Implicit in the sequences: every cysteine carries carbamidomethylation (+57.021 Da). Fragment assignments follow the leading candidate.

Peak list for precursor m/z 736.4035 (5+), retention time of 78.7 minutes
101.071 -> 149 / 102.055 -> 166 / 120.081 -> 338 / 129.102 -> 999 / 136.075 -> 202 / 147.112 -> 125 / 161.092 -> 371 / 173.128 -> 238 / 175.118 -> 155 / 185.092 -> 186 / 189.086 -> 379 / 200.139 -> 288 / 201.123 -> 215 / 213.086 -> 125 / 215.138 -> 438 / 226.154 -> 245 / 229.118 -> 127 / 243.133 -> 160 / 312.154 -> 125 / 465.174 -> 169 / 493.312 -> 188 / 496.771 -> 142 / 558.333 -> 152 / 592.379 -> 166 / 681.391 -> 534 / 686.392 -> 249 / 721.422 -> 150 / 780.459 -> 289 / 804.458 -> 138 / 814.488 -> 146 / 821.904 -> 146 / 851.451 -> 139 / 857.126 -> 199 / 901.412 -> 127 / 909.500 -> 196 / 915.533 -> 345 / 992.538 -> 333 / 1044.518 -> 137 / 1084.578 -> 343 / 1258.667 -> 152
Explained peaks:
175.118 y1
558.333 y5
686.392 y6
814.488 y7
915.533 y8
1258.667 y11
851.451 y15^2
1084.578 y19^2
857.126 y23^3
189.086 b2
681.391 b7
780.459 b8
909.500 b9
804.458 b16^2
992.538 b10-18
496.771 b10-18^2
161.092 a2
173.128 int. TV-28
185.092 int. SP
200.139 int. AK
201.123 int. TV
226.154 int. PK
229.118 int. VE
493.312 int. PKPAV
592.379 int. PKPAVV
101.071 imm. Q
102.055 imm. E
Likeliest peptide: TSPKPAVVETVTTAKPQQIQALMDEVTKQGNIVR
ID confidence: 0.90
Elemental formula: C159H273N45O52S
Monoisotopic mass: 3676.9822 Da
Intensity explained: 66%
Bond coverage: 14 of 33
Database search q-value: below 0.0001
Precursor neutral mass: 3676.981 Da
Residues whose order the peaks leave open: T1-S2, P3-V7, T10-V11, T12-K15, Q17-I19, Q20-M23, D24-V26, G30-V33

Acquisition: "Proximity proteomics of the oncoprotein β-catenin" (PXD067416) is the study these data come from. The sample under study is from Homo sapiens. Transfected 293T cells were labelled with biotin, lysed in RIPA buffer, and biotinylated proteins were captured on streptavidin beads and digested on-bead with trypsin. Peptides were run on nano-LC C18 (60 min) with Orbitrap Velos Pro data-dependent CID. The sample: strain: HEK293T; material: cells, streptavidin pull-down of biotinylated proteins; treatment: biotin; dose: 500 µM biotin; time: 3 h biotin labelling; medium: DMEM with 10% fetal bovine serum. Proteolysis: trypsin. Instrument and fragmentation method: LTQ Orbitrap Velos, HCD.